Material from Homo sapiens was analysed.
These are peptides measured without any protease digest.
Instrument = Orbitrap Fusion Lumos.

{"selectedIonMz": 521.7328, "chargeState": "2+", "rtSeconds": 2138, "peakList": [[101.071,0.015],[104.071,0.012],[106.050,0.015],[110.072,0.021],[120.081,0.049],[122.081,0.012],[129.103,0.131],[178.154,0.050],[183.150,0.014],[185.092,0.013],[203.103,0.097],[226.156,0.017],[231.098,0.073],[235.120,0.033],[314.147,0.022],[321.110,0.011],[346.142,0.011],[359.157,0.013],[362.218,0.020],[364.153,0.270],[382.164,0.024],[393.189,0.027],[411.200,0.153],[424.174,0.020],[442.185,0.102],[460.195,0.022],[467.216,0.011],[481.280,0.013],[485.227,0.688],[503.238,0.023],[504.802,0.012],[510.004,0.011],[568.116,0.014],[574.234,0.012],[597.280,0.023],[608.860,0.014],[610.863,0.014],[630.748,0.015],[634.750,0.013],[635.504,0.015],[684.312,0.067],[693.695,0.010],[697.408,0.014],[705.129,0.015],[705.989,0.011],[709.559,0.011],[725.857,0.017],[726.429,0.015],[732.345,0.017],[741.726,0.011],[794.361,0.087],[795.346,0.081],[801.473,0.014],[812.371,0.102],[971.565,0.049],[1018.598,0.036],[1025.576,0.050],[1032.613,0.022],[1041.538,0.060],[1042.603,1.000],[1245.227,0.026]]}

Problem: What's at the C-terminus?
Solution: That is alanine (A).

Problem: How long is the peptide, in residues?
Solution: A total of 9 residues.

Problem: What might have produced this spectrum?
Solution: TEQSWPHSA
Certainty: 99%

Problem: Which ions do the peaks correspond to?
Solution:
  314.147 y3
  411.200 y4
  597.280 y5
  684.312 y6
  812.371 y7
  231.098 b2
  359.157 b3
  393.189 y4-18
  794.361 y7-18
  795.346 y7-17
  203.103 a2
  101.071 Imm-Q
  110.072 Imm-H

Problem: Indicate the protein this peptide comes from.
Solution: Serine/threonine-protein kinase LMTK2 (LMTK2, Q8IWU2), residues 1458 to 1466.

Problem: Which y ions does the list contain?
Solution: y3, y4, y5, y6 and y7.

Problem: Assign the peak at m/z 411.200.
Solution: The peak at m/z 411.200 is the ion y4, which here means the last 4 residues (PHSA), charge 1+.

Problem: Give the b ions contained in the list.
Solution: b2 and b3.